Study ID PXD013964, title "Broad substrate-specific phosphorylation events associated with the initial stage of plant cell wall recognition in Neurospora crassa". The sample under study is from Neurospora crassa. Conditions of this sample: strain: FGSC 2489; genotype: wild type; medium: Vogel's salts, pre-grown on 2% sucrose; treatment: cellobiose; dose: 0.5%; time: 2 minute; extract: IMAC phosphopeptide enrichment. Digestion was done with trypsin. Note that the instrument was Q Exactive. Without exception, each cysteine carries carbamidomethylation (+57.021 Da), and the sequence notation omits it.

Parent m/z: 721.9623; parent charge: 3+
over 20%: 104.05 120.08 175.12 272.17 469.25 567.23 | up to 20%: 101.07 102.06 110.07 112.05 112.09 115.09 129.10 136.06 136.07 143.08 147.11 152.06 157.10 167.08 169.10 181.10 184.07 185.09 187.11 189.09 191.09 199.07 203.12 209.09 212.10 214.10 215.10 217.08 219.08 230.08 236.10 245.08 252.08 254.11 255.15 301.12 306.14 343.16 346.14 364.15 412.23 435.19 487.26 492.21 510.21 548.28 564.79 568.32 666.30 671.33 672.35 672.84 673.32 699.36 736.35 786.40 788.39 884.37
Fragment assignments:
ion	m/z
y2	272.17
Imm-F	120.08
y5-H3PO4	469.25
Imm-M	104.05
y5	567.23
y1	175.12
b3-H2O	346.14
y6-H3PO4	568.32
int(VG-CO)	129.10
b4	435.19
y6	666.30
y8-H3PO4	786.40
b3	364.15
y4-H3PO4	412.23
int(VG)	157.10
Imm-E	102.06
b2	217.08
y2-NH3	255.15
int(ND)	230.08
int(MS)	219.08
a2	189.09
y7-H3PO4	699.36
y4	510.21
b5	548.28
y8	884.37
int(MS-CO)	191.09
b2-H2O	199.07
int(NDA)	301.12
Imm-R-NH3	112.09
int(DE)	245.08
int(LND)	343.16
Plausible peptides: {"DTFALNDAGDEMSMVGGT(+79.97)PR": "99%"}
Precursor mass error: +0.0 ppm | Backbone bonds with an ion: 10 of 19 | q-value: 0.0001 | Order taken from the database: D1-T2, N6-M12, S13-M14, G17-T18